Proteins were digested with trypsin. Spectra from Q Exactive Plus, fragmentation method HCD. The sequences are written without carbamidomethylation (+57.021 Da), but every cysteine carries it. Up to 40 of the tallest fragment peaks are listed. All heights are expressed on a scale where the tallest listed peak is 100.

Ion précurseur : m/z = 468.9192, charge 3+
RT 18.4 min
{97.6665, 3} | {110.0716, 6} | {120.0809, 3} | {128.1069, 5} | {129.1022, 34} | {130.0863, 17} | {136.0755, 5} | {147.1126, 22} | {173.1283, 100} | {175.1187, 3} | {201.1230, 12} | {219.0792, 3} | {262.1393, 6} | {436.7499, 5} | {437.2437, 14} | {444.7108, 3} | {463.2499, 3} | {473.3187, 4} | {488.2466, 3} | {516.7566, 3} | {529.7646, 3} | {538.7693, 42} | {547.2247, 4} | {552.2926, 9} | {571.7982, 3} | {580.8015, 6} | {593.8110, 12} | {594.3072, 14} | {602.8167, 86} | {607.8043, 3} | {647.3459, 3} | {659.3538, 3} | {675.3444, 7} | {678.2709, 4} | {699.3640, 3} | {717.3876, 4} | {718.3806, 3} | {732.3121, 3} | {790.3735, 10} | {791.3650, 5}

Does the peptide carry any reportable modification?
Yes. To be listed: deamidation on Q6.

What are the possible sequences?
SITTEQ[Deamidated]RDRVAK 95%

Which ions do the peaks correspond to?
mz,ion
173.1283,a2
602.8167,y10(2+)
129.1022,y1-H2O
147.1126,y1
130.0863,y1-NH3
437.2437,y7(2+)
594.3072,b10(2+)
201.1230,b2
593.8110,y10-H2O(2+)
552.2926,y9(2+)
473.3187,y4
659.3538,y11(2+)